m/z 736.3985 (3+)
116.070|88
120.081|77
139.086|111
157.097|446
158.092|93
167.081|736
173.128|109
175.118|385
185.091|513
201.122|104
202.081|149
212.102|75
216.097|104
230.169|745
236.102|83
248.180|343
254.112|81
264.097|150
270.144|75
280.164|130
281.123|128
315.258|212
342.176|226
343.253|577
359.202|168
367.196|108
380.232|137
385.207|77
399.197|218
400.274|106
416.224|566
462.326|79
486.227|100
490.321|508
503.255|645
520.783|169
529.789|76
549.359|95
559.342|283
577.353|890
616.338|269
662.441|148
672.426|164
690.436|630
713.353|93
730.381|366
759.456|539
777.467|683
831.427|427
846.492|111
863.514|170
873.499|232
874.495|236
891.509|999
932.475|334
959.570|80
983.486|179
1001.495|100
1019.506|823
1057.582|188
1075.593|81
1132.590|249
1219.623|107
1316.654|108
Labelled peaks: 175.118 = y(1) +R; 359.202 = y(3) +PS; 416.224 = y(4) +G; 503.255 = y(5) +S; 616.338 = y(6) +L; 730.381 = y(7) +N; 831.427 = y(8) +T; 932.475 = y(9) +T; 1019.506 = y(10) +S; 1132.590 = y(11) +L; 1219.623 = y(12) +S; 343.253 = b(1) +(tmt)-L; 490.321 = b(2) +F; 577.353 = b(3) +S; 690.436 = b(4) +L; 777.467 = b(5) +S; 891.509 = b(6) +N; 1075.593 = b(8) +PS; 158.092 = y(1)-NH3; 342.176 = y(3)-NH3; 399.197 = y(4)-NH3; 486.227 = y(5)-NH3; 713.353 = y(7)-NH3; 1001.495 = y(10)-H2O; 559.342 = b(3)-H2O; 672.426 = b(4)-H2O; 759.456 = b(5)-H2O; 873.499 = b(6)-H2O; 1057.582 = b(8)-H2O; 315.258 = a(1); 462.326 = a(2); 549.359 = a(3); 662.441 = a(4); 863.514 = a(6); 157.097 = internal PS-CO; 167.081 = internal PS-H2O; 173.128 = internal SL-CO; 185.091 = internal PS; 201.122 = internal SL; 202.081 = internal SN; 212.102 = internal NP; 216.097 = internal TN; 385.207 = internal PSLS; 120.081 = immonium F; 230.169 = tag ion; 874.495 = b(6)-H2O M+1
ID: (tmt)-LFSLSNPSLSTTNLSGPSR
Confidence: near certain, 99%
Next best: none in contention
PTMs: a TMT 6/10/11-plex tag on the N-terminus
Formula: C93[13C]4H160N25[15N]O32
Mass error: -2.7 ppm
Intensity explained: 87%
Bonds covered: 17 of 18
Protein: CREB-regulated transcription coactivator 3 (Crtc3, Q91X84)
Protein positions: 366-384
Protein's organism: Mus musculus
Measured neutral mass: 2206.174 Da
Order not shown by the fragments: P17-S18

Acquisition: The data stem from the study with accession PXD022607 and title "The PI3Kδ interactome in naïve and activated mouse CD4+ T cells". Species sampled: Mus musculus. Experimental condition: material: CD4+ T cell blasts; extract: streptavidin affinity purification; mixed: p110δ-AviTag vs control pull-down, unstimulated vs TCR-stimulated. The peptides result from digestion with trypsin. MS2 spectra: HCD, acquired on Q Exactive Plus.